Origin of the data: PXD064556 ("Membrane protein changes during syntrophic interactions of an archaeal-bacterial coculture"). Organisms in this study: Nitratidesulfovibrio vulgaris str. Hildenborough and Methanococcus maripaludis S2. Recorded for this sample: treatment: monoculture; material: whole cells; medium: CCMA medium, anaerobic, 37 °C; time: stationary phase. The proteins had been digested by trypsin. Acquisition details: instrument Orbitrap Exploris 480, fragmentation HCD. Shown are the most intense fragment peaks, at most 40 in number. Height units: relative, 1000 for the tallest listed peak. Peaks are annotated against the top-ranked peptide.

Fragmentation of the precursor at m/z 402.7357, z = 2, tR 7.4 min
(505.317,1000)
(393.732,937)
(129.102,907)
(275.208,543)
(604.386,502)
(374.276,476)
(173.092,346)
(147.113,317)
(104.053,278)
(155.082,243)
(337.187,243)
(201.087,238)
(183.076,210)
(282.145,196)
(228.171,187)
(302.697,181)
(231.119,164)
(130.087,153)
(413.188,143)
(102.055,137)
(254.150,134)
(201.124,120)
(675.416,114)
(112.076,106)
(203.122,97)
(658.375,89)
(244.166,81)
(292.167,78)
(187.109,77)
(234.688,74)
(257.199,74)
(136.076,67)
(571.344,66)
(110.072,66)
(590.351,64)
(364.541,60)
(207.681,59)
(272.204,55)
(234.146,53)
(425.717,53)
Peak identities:
mz,ion
147.11,y1 +K
275.21,y2 +K
374.28,y3 +V
505.32,y4 +M
604.39,y5 +V
302.70,y5 2+
201.09,b2 +EA
129.10,y1-H2O
130.09,y1-NH3
257.20,y2-H2O
183.08,b2-H2O
282.15,b3-H2O
413.19,b4-H2O
102.06,a1
173.09,a2
393.73,precursor-H2O 2+
203.12,VM-CO internal
228.17,VK internal
231.12,VM internal
104.05,immonium M
First choice: EAVMVKK
Conf.: 0.99
Alternatives: none close
Mods: none
Formula: C35H65N9O10S
Backbone bonds with an ion: 5 of 6
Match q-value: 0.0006
Protein's organism: Methanococcus maripaludis
Residues whose order the peaks leave open: E1-A2